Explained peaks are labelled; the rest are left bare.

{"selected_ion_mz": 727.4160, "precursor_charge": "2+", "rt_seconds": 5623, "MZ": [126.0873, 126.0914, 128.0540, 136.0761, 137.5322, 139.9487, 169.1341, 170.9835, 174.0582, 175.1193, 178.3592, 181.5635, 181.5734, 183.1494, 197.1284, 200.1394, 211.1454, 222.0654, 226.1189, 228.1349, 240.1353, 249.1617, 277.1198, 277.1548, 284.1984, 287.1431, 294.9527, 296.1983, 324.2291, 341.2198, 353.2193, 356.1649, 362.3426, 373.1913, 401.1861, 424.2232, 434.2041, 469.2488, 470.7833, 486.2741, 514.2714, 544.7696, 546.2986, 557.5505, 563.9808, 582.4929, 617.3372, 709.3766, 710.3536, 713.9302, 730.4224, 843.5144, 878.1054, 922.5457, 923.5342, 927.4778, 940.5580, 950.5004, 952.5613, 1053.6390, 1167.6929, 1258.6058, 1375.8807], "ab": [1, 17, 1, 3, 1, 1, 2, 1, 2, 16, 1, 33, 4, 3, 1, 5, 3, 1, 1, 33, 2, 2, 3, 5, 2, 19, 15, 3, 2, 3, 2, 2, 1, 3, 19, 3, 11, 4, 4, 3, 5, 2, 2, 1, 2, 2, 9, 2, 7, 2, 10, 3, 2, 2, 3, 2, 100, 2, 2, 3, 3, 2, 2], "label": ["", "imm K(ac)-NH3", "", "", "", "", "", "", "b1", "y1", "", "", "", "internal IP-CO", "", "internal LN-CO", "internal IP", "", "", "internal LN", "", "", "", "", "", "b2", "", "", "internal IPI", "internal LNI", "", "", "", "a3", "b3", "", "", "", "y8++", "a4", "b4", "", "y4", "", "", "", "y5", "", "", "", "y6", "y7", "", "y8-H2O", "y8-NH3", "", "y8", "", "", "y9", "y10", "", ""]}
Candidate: [+42.0106]-MLNIPIIANSK[+42.0106]R - near certain, 99%
Explained intensity: 66%
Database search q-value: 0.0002
Measured neutral mass: 1452.817 Da

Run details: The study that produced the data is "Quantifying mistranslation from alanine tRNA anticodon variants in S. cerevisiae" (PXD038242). Sample organism: Saccharomyces cerevisiae. Proteolysis was carried out with trypsin. Instrument: Orbitrap Eclipse (fragmentation by HCD).